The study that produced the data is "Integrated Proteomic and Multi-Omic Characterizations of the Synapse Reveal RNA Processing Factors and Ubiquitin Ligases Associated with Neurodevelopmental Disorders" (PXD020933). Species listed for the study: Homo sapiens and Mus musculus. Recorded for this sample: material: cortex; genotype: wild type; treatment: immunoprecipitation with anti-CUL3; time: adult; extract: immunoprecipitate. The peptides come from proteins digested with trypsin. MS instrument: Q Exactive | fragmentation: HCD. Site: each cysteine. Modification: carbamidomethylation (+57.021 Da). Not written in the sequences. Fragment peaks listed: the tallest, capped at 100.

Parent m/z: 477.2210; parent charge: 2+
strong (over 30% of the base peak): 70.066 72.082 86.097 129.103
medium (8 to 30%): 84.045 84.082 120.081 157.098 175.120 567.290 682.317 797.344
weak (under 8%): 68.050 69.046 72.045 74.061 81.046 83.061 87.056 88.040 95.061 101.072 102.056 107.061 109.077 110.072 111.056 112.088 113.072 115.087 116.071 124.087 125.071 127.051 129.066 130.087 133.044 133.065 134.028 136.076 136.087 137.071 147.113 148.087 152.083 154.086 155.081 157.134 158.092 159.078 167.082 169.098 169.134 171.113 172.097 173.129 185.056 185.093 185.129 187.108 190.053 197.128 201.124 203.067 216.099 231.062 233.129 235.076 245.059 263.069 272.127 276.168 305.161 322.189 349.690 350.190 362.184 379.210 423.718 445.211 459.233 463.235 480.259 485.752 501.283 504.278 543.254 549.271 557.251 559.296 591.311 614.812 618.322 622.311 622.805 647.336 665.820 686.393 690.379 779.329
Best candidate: GVDDSTGFR
Confidence: confident
PTMs: none
Mass error: +2.5 ppm
Bond coverage: 7 of 8
Neutral mass: 952.427 Da
Residues whose order the peaks leave open: G1-V2
Explained peaks:
72.082	immonium V
74.061	immonium T
88.040	immonium D
112.088	immonium R-NH3
120.081	immonium F
129.103	a2
157.098	b2
158.092	y1-NH3
159.078	internal TG
175.120	y1
185.056	internal DS-H2O
203.067	internal DS
231.062	internal DD
272.127	b3
305.161	y2-NH3
322.189	y2
362.184	y3-NH3
379.210	y3
463.235	y4-NH3
480.259	y4
567.290	y5
682.317	y6
779.329	b8
797.344	y7